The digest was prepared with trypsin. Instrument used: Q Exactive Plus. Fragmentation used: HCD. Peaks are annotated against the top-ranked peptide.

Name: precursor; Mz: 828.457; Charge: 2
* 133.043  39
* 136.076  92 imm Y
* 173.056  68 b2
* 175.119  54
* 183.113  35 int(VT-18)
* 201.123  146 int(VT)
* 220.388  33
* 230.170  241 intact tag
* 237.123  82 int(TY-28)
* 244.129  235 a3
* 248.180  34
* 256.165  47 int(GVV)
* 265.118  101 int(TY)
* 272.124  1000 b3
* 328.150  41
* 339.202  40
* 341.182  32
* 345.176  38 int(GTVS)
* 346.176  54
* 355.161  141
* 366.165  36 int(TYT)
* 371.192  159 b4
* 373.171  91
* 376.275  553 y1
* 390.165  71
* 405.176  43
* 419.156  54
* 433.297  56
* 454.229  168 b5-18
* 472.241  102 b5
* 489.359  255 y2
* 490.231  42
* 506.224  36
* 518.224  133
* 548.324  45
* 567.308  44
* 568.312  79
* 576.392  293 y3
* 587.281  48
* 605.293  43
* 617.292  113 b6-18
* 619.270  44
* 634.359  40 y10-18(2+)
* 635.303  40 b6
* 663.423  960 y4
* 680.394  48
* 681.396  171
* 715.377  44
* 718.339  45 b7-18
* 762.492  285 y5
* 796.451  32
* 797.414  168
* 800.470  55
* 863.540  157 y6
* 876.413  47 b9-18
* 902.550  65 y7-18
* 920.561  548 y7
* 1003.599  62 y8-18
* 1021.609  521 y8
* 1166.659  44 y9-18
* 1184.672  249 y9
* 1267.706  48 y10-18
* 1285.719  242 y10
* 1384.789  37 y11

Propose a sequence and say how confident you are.
DGVVTYTGTVSSLK(+229.16), probability 99%

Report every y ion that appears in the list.
y1, y2, y3, y4, y5, y6, y7, y8, y9, y10 and y11.

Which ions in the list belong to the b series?
b2, b3, b4, b5 and b6.